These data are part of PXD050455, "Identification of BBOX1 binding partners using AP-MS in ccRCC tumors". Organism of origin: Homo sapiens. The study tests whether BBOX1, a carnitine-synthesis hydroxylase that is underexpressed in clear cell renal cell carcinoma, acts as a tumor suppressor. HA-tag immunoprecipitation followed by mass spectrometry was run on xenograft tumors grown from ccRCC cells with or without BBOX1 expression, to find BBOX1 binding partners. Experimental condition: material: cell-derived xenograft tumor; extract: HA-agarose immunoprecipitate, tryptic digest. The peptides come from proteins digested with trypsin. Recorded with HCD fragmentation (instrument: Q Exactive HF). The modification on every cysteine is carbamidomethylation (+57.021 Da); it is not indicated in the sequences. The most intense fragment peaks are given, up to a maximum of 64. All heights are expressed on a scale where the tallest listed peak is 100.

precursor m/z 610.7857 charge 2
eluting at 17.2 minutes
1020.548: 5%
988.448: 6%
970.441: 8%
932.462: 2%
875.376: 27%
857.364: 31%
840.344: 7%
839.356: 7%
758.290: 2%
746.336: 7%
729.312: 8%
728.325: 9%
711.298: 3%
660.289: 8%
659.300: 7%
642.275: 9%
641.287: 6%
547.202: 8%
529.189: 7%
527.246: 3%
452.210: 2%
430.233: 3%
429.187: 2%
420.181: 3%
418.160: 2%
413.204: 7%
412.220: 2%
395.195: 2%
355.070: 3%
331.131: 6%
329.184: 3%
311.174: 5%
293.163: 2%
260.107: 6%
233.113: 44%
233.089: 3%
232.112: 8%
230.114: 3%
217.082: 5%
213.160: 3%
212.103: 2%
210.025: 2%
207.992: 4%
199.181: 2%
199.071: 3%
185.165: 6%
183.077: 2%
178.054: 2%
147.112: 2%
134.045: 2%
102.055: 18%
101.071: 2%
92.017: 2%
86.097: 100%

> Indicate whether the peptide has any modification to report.
Nope.

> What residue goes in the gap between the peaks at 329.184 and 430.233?
Difference 101.049, in line with threonine (T) (residue mass 101.048).

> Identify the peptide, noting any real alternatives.
QTVTGGDSEIVD
Match confidence: confident, 99%
Not ruled out: none close

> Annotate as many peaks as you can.
m/z 86.097: imm(L/I)
m/z 101.071: a1
m/z 102.055: imm(E)
m/z 134.045: y1
m/z 185.165: internal IV-CO
m/z 199.071: internal SE-H2O
m/z 212.103: b2-H2O
m/z 213.160: internal IV
m/z 217.082: internal SE
m/z 230.114: b2
m/z 233.113: y2
m/z 311.174: b3-H2O
m/z 329.184: b3
m/z 412.220: b4-H2O
m/z 413.204: b4-NH3
m/z 430.233: b4
m/z 527.246: b6-NH3
m/z 641.287: b7-H2O
m/z 642.275: b7-NH3
m/z 659.300: b7
m/z 728.325: b8-H2O
m/z 729.312: b8-NH3
m/z 746.336: b8
m/z 857.364: b9-H2O
m/z 875.376: b9
m/z 970.441: b10-H2O

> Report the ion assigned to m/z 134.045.
Ion: y1. m/z: 134.045. Corresponds to the last residue (D), charge 1+.

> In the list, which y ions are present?
y1 and y2.